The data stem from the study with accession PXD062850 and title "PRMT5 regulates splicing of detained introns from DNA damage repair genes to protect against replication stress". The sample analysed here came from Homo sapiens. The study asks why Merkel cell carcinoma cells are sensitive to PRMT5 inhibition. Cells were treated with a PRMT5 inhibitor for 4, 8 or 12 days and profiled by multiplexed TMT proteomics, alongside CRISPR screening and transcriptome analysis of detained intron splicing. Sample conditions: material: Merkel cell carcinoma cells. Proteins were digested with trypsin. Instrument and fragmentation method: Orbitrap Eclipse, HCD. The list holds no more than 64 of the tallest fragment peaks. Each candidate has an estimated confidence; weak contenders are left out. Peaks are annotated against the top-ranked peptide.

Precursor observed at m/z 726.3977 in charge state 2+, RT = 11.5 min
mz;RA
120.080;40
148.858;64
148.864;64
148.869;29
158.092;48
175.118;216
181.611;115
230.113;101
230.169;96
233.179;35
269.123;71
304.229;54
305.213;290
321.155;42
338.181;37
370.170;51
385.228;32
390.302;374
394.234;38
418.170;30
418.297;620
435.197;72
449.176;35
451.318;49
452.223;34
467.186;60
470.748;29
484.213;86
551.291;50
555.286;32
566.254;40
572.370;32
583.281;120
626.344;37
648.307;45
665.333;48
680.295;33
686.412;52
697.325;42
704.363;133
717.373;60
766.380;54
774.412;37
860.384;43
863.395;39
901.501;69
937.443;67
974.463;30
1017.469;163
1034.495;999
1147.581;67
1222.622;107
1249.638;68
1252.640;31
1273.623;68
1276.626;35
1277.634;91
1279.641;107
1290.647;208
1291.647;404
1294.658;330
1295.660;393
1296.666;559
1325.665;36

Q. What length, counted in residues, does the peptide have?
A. A total of 10 residues.

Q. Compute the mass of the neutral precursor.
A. Subtract 1.00728 from the m/z and multiply the result by 2: 1450.781 Da.

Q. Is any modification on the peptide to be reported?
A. Yes. Present: a TMTpro tag on the N-terminus.

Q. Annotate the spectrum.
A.
y1 +R 175.118
y2 +Y 338.181
y3 +N 452.223
y4 +V 551.291
y5 +N 665.333
y6 +T 766.380
y8 +GN 937.443
y9 +P 1034.495
b1 +(tmtpro)-L 418.297
b3 +PG 572.370
b4 +N 686.412
b6 +TN 901.501
y1-NH3 158.092
y2-NH3 321.155
y3-NH3 435.197
y5-NH3 648.307
y7-NH3 863.395
y9-NH3 1017.469
a1 390.302
PGN internal 269.123
PGNT internal 370.170
PGNTN internal 484.213
PGNTNV internal 583.281
whole tag 305.213

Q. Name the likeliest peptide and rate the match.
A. (tmtpro)-LPGNTNVNYR (99%)

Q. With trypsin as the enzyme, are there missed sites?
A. None present.

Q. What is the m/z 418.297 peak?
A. The signal at m/z 418.297 is annotated b1: the first residue (L), charge 1+.